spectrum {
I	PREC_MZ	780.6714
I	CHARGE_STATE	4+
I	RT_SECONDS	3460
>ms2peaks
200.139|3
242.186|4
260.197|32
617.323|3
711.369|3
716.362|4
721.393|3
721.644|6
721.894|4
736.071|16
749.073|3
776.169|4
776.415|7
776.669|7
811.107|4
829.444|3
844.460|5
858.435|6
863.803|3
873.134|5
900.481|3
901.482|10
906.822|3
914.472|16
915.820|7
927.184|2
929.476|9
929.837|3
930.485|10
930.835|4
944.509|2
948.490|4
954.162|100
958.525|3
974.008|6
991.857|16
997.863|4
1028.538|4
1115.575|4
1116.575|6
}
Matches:
* YGPPLRTEYRLIVENLSSRVSWQDLK: very likely, 90%
Modifications: none
Theoretical neutral mass: 3118.6564 Da
Error: +0.0 ppm
Bond coverage: 10 of 25
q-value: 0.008
Protein's organism: Drosophila melanogaster
Precursor neutral mass: 3118.656 Da
Order taken from the database: Y1-E8, Y9-R10, L11-E14, L16-R19, V20-S21
Peak annotations: 242.186 (y2-H2O), 260.197 (y2), 617.323 (b10++), 721.393 (b12-H2O++), 721.894 (b12-NH3++), 736.071 (y18+++), 749.073 (b19+++), 776.169 (precursor-H2O++++), 776.415 (precursor-NH3++++), 776.669 (precursor-NH3++++ M+1), 811.107 (b21+++), 844.460 (b14++), 858.435 (y7-NH3), 873.134 (b22+++), 901.482 (b15++), 914.472 (b8), 915.820 (b23+++), 954.162 (b24+++), 991.857 (b25+++)
Another precursor seems to contribute: AC[Carbamidomethyl]C[Carbamidomethyl]MLSNTTAISVAFSNLSYK [z=3] - 711.369 (y6), 929.476 (y8), 1028.538 (y9), 1115.575 (y10)

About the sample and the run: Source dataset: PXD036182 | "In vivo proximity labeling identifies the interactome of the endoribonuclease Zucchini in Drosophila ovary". The biological source of the sample is Drosophila melanogaster. Sample details: material: ovary; genotype: transgenic Zucchini-TurboID; treatment: bait: Zucchini-TurboID; extract: streptavidin-enriched biotinylated peptides. The proteins underwent trypsin digestion. Instrument: Orbitrap Eclipse (fragmentation by HCD).